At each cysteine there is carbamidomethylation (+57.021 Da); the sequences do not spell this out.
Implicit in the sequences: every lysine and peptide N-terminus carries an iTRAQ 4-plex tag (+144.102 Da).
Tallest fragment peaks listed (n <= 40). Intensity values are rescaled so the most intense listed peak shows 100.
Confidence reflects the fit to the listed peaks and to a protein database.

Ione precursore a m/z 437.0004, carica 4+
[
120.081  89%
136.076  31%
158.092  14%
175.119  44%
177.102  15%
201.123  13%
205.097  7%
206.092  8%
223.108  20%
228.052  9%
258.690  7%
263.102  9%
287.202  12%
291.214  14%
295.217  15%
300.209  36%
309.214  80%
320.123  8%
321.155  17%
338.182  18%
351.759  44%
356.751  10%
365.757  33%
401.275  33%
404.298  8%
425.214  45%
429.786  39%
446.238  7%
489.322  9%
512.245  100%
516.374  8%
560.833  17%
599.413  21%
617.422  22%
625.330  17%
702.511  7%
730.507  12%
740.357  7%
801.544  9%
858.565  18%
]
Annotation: 175.119 y1; 338.182 y2; 425.214 y3; 512.245 y4; 625.330 y5; 740.357 y6; 516.374 b2; 258.690 b2^2+; 617.422 b3; 309.214 b3^2+; 730.507 b4; 365.757 b4^2+; 801.544 b5; 401.275 b5^2+; 858.565 b6; 429.786 b6^2+; 560.833 b8^2+; 158.092 y1-NH3; 321.155 y2-NH3; 599.413 b3-H2O; 300.209 b3-H2O^2+; 356.751 b4-H2O^2+; 702.511 a4; 177.102 GF-CO internal; 201.123 VT internal; 205.097 GF internal; 263.102 FD internal; 320.123 GFD internal; 120.081 imm. F; 136.076 imm. Y
Top hit: KVTIAGFDLSSYR
Conf.: confident, 99%
Mods: only the fixed ones | Elemental formula: C74[13C]6H129N19[15N]2O22 | Monoisotopic mass: 1743.9763 Da | Precursor mass error: -2.2 ppm | Protein match: Protein-tyrosine sulfotransferase 2 (Tpst2, O88856) | Protein positions: 195-207 | Taxon: Mus musculus | Observed mass: 1743.972 Da | Residues the ladder does not order: K1-V2

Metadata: Sampled organism(s): Mus musculus. Experimental condition: material: sperm; itraq mix: Cmtm4 knockout and wild type. The enzyme used for digestion was trypsin. Spectra were acquired on Q Exactive.